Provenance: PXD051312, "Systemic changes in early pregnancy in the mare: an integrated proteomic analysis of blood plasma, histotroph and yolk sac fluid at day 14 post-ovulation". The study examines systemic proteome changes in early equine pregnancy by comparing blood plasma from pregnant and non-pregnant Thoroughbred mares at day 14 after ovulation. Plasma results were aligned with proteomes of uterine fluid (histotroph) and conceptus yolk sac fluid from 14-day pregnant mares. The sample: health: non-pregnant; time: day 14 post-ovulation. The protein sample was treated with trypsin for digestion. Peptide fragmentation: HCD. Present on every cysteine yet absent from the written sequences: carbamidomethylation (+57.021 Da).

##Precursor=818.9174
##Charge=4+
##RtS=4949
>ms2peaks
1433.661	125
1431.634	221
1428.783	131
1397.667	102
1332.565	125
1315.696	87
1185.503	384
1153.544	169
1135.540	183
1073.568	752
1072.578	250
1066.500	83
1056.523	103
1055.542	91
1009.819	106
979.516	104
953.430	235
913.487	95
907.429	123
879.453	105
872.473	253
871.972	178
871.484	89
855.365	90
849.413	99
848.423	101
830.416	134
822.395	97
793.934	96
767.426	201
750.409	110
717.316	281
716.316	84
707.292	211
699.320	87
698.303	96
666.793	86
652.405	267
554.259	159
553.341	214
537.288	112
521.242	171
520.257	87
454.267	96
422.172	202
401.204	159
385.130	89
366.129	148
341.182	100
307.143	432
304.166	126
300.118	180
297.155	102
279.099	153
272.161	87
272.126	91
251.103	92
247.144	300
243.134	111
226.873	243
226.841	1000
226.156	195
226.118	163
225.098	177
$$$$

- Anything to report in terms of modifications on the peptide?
  Yes, the following: deamidation on N27.

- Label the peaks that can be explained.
  y2 +CK = 307.143, y3 +N[Deamidated] = 422.172, y4 +V = 521.242, y7 +DIV = 848.423, y9 +PK = 1073.568, y9^2 = 537.288, y11 +EI = 1315.696, y12 +L = 1428.783, y13^2 +A = 750.409, y14^2 +S = 793.934, y16^2 +GV = 871.972, b2 +VF = 247.144, b3 +G = 304.166, b8 = 953.430, b9 +L = 1066.500, b10 +S = 1153.544, b12 +YD = 1431.634, b12^2 = 716.316, y7-H2O = 830.416, y9-H2O = 1055.542, y9-NH3 = 1056.523, b10-H2O = 1135.540, int. DVG = 272.126, int. SAL = 272.161, int. PKD = 341.182, int. SYD = 366.129, int. SALE = 401.204, int. IPKD = 454.267, int. PKDIVV = 652.405, y16^2 isotope = 872.473

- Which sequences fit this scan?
  VFGFCRADLSYDVGVSALEIPKDIVVN[Deamidated]CK
ID confidence: high, 99%
Other possibilities: none

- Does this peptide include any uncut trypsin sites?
  2 skipped, after R6 and K22.

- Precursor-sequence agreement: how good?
  By calculation the m/z is 818.9137, which means an error of +4.5 ppm.

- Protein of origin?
  Histidine-rich glycoprotein (hrg, A0A915VF08), residues 217 to 245.